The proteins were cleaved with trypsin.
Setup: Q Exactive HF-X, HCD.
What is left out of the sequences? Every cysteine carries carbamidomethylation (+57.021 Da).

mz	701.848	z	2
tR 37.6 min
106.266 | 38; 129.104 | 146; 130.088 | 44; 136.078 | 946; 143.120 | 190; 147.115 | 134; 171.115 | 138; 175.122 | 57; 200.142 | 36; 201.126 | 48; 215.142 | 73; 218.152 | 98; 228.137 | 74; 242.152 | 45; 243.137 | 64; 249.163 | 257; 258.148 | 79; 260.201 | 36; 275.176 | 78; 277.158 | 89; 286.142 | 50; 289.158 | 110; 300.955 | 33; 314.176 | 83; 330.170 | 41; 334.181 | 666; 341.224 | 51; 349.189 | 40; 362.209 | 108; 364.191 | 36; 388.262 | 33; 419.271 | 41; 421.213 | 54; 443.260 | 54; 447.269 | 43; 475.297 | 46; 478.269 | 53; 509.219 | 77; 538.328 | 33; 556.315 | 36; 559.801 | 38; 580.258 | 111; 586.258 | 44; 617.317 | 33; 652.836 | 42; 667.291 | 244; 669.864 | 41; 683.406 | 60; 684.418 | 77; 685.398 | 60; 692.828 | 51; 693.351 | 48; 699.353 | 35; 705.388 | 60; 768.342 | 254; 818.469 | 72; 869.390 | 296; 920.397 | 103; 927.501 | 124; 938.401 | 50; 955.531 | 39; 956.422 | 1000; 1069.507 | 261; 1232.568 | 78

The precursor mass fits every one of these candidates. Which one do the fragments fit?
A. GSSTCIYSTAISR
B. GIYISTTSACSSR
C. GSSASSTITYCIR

Which one? B, GIYISTTSACSSR. Matched b and y ions per candidate: 1 for A, 13 for B and 1 for C.

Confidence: 99%
Peak labels: 175.122 = y1; 349.189 = y3; 509.219 = y4; 580.258 = y5; 667.291 = y6; 768.342 = y7; 869.390 = y8; 956.422 = y9; 1069.507 = y10; 1232.568 = y11; 171.115 = b2; 334.181 = b3; 447.269 = b4; 143.120 = a2; 419.271 = a4; 201.126 = int. IS; 249.163 = int. IY-CO; 277.158 = int. IY; 364.191 = int. YIS; 136.078 = imm(Y)
Further peaks fit a co-eluting peptide: VADYHLTVTGEAK (2+, m/z 702.37): 147.115 = y1; 218.152 = y2; 286.142 = b3; 699.353 = b6; 705.388 = y7; 818.469 = y8; 955.531 = y9